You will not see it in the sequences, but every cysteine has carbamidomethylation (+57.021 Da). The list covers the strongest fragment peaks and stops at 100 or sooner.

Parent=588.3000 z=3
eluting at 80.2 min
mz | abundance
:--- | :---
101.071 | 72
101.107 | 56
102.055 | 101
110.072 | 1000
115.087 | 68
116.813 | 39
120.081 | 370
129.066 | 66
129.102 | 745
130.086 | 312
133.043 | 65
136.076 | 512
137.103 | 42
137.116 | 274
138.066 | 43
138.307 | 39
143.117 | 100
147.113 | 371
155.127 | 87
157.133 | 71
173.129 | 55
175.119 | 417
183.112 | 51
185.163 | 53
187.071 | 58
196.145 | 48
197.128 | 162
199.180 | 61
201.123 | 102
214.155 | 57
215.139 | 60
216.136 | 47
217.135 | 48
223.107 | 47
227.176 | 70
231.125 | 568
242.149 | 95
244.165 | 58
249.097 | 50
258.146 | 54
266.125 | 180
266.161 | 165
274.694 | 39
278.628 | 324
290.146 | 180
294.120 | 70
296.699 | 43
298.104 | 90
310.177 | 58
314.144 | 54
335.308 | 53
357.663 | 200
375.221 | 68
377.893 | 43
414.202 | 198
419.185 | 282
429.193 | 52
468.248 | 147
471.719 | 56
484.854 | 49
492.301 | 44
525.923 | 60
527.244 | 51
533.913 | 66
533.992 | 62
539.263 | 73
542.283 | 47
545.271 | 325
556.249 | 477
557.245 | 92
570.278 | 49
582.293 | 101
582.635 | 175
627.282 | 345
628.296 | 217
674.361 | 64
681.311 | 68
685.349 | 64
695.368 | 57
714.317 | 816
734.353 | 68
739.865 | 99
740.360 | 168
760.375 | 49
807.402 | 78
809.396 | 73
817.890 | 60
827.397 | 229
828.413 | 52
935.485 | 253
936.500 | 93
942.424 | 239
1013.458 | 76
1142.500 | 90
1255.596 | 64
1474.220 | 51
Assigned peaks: immonium H (110.072), y6 (714.317), y4 (556.249), y1 (175.119), y5 (627.282), y14+++ (545.271), y4++ (278.628), y3 (419.185), b8 (935.485), y8 (942.424), y7 (827.397), y11++ (628.296), y6++ (357.663), y7++ (414.202), HQ internal (266.125), y2 (290.146), y13-NH3++ (740.360), b2 (266.161), b8++ (468.248), IS internal (201.123), immonium E (102.055), precursor-NH3+++ (582.293), y13-H2O++ (739.865), QL internal (242.149), y10 (1142.500), y9 (1013.458), y7-H2O (809.396), immonium Q (101.071), LL internal (227.176), b6++ (375.221), y11 (1255.596), LL-CO internal (199.180), AD internal (187.071), QL-CO internal (214.155), a1 (101.107), y8++ (471.719), IS-CO internal (173.129), y5++ (314.144), IS-H2O internal (183.112)
Peptide call: KHQLLEADISAHEDR picked at isotope +1 0.90
Formula: C74H120N24O26
Calculated monoisotopic mass: 1760.8806 Da
Cleavages seen: 13 of 14
Organism: Homo sapiens

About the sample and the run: Derived from Homo sapiens. Sample details: material: formalin-fixed paraffin-embedded tumor tissue; clinical group: diffuse large B-cell lymphoma; mixed: patient tumor and super-SILAC cell line standard; extract: tryptic peptides, strong anion exchange fractionation. Proteins were digested with trypsin. The data were collected using HCD fragmentation.